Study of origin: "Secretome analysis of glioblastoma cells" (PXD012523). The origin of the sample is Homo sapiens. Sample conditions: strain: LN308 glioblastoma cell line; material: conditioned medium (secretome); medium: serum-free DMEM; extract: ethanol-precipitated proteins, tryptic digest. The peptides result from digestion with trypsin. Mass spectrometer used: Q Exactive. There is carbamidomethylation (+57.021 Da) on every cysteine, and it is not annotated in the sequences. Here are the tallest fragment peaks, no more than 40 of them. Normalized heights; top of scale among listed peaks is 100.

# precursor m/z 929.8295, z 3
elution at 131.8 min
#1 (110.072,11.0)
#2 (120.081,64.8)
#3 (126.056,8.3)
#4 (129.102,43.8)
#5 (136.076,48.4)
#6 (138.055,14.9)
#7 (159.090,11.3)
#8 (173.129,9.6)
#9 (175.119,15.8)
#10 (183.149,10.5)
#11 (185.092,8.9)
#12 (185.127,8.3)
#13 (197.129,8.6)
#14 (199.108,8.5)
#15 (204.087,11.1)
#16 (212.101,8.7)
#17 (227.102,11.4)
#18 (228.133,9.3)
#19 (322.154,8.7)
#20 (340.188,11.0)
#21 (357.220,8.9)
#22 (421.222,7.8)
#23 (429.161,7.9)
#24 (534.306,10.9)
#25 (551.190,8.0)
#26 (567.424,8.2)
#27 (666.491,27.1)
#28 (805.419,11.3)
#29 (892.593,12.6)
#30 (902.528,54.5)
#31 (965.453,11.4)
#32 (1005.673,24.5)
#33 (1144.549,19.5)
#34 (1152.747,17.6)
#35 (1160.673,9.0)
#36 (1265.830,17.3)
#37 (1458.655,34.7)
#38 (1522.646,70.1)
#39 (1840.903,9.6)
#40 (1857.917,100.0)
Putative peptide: KILIVVPEIFLPSEDECGDVLVM(+15.99)R
Chance of being right: 0.99
Other contenders: none close
Modified residues: oxidation on M23; Theoretical neutral mass: 2786.4598 Da; Matched intensity: 45%; Bond coverage: 12 of 23; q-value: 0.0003; Protein: Signal peptide, CUB and EGF-like domain-containing protein 3 (SCUBE3, Q8IX30); Position in protein: 841-864; Protein's organism: Homo sapiens; Residues whose order the peaks leave open: K1-V5, P7-E8, P12-E16, G18-V20
Annotated peaks:
120.081	imm F
175.119	y1
322.154	y2
340.188	PEI internal
421.222	y3
429.161	PSED internal
534.306	y4
567.424	b5
666.491	b6
805.419	y7
892.593	b8
965.453	y8
1005.673	b9
1152.747	b10
1265.830	b11
1458.655	y13-CH4SO
1522.646	y13